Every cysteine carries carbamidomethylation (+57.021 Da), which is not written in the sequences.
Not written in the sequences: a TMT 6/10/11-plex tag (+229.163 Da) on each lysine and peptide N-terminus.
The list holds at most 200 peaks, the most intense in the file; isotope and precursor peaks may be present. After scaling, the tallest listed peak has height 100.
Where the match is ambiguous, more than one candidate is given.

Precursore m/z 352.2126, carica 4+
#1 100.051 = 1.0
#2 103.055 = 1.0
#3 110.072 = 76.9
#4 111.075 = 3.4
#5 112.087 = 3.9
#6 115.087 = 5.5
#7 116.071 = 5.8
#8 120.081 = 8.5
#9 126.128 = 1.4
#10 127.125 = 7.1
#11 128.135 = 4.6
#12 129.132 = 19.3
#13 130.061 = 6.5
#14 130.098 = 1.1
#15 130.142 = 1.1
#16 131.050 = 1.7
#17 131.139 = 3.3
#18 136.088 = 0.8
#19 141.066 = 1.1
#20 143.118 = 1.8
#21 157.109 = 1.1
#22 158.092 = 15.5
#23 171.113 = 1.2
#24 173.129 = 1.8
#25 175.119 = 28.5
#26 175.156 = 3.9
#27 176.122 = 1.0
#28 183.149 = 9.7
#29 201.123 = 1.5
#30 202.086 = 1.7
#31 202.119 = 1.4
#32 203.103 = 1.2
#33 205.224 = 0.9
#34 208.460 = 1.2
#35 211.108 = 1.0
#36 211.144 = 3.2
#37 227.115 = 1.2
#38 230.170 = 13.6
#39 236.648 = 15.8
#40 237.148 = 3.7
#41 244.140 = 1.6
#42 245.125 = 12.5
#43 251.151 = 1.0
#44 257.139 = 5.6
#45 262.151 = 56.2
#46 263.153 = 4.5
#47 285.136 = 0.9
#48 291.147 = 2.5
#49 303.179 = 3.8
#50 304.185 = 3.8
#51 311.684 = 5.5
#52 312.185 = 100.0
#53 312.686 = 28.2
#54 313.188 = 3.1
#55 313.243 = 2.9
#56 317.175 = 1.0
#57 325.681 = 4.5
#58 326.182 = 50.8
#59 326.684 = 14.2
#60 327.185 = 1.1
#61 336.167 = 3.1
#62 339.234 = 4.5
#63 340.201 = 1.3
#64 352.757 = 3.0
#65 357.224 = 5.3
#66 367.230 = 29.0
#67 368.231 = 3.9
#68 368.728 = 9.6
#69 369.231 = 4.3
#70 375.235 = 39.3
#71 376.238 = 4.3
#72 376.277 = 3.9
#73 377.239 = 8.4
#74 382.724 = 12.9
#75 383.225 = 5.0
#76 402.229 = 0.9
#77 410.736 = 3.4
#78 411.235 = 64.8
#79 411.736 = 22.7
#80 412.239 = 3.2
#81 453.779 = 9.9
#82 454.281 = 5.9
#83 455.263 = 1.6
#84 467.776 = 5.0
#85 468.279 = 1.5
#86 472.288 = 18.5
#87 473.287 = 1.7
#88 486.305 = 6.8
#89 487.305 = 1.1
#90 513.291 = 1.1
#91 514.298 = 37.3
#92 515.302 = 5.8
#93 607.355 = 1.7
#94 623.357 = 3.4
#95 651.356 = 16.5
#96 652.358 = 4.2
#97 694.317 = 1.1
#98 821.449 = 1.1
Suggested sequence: HFHLGLPLSR (confident)
Monoisotopic mass: 1404.8193 Da
Precursor mass error: +1.4 ppm
Intensity explained: 84%
Bond coverage: 9 of 9
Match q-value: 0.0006
Source protein: Inter-alpha-trypsin inhibitor heavy chain 4 (ITIH4, A0ABI7XZM6)
Location: 671-680
Taxon: Felis catus
Peaks accounted for: 175.12 = y1; 262.15 = y2; 375.24 = y3; 472.29 = y4; 236.65 = y4^2; 367.23 = b1; 514.30 = b2; 651.36 = b3; 326.18 = b3^2; 382.72 = b4^2; 411.24 = b5^2; 467.78 = b6^2; 312.19 = b6^3; 157.11 = y1-H2O; 158.09 = y1-NH3; 244.14 = y2-H2O; 245.13 = y2-NH3; 357.22 = y3-H2O; 455.26 = y4-NH3; 317.18 = b3-H2O^2; 402.23 = b5-H2O^2; 607.36 = b9-H2O^2; 339.23 = a1; 486.31 = a2; 623.36 = a3; 143.12 = internal LG-CO; 171.11 = internal LG; 173.13 = internal LS-CO; 183.15 = internal LP-CO; 201.12 = internal LS; 211.14 = internal LP; 251.15 = internal HL; 257.14 = internal FH-CO; 285.14 = internal FH; 110.07 = H immonium; 112.09 = R-NH3 immonium; 120.08 = F immonium; 230.17 = whole tag; 126.13 = reporter; 127.13 = reporter; 128.14 = reporter; 129.13 = reporter; 130.14 = reporter; 131.14 = reporter; 111.08 = H immonium+i; 176.12 = y1+i; 237.15 = y4^2+i; 263.15 = y2+i; 326.68 = b3^2+i; 327.19 = b3^2+2i; 368.23 = b1+i; 376.24 = y3+i; 383.23 = b4^2+i; 411.74 = b5^2+i; 412.24 = b5^2+2i; 468.28 = b6^2+i; 487.31 = a2+i; 515.30 = b2+i; 652.36 = b3+i

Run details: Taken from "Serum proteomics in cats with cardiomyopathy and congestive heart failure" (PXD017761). Origin (species): Felis catus. The sample: material: serum. The protein sample was treated with trypsin for digestion. Measured on Q Exactive.